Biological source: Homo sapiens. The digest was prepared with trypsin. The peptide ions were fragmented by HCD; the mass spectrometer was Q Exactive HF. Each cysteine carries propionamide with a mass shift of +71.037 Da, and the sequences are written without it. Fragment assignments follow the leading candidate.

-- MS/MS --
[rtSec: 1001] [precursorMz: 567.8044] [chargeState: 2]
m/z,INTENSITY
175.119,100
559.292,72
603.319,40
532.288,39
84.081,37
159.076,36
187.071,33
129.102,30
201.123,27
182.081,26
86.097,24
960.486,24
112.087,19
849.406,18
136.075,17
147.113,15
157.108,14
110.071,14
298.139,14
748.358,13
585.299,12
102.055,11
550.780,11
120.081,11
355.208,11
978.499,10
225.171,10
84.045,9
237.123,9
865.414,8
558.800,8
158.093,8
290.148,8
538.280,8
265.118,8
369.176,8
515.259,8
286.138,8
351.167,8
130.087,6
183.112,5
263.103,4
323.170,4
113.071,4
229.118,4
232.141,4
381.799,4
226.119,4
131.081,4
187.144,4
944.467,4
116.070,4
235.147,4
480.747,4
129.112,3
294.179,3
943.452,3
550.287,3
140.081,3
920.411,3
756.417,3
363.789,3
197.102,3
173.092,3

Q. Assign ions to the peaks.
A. 84.08 (imm. K-NH3), 86.10 (imm. L/I), 112.09 (imm. R-NH3), 120.08 (imm. F), 129.11 (a1), 157.11 (y1-H2O), 158.09 (y1-NH3), 175.12 (y1), 263.10 (internal FD), 290.15 (y2), 351.17 (y6-NH3++), 480.75 (b8++), 515.26 (b4-NH3), 532.29 (b4), 558.80 (precursor-H2O++), 559.29 (precursor-NH3++), 603.32 (b5), 865.41 (y7), 960.49 (b8), 978.50 (y8)

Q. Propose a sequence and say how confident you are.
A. {"RLFDANKDR": "almost certain, 99%"}
Probable co-eluting peptide: DAVTYTEHAK/2 at m/z 567.77, with 147.11 (y1), 187.07 (b2), 286.14 (b3), 355.21 (y3), 585.30 (y5), 748.36 (y6), 849.41 (y7)